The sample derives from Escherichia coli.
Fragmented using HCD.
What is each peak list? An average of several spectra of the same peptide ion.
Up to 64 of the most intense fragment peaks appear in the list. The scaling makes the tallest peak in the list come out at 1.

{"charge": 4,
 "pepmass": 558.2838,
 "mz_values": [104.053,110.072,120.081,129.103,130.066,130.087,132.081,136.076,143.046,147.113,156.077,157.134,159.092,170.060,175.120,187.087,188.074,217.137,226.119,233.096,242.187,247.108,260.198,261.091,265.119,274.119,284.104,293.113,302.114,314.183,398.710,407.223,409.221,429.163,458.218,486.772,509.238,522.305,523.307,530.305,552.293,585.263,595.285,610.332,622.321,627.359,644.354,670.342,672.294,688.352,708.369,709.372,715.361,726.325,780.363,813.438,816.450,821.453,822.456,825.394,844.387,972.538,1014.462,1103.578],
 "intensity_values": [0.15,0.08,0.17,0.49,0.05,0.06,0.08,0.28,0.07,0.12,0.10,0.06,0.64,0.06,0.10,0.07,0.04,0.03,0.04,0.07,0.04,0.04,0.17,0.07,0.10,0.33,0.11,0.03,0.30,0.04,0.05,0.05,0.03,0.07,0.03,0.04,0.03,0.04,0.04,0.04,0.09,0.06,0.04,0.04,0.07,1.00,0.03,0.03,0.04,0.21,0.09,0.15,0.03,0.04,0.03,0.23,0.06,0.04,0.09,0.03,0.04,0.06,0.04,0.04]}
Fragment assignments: 147.113 -> y1 +K, 260.198 -> y2 +L, 688.352 -> y6, 816.450 -> y7 +K, 972.538 -> y9 +GV, 486.772 -> y9^2+, 1103.578 -> y10 +M, 552.293 -> y10^2+, 644.354 -> y12^2+ +AI, 261.091 -> b2 +ME, 780.363 -> b6, 1014.462 -> b8 +YA, 129.103 -> y1-H2O, 130.087 -> y1-NH3, 242.187 -> y2-H2O, 670.342 -> y6-H2O, 233.096 -> a2, 429.163 -> internal PTDD, 104.053 -> M immonium, 136.076 -> Y immonium
Leading candidate: MELKDYYAIMGVKPTDDLK (almost certain, 99%)
Calculated monoisotopic mass: 2229.1061 Da | Intensity explained: 31% | Stretches of unproven order: M1-E2, L3-Y6, G11-V12, P14-D17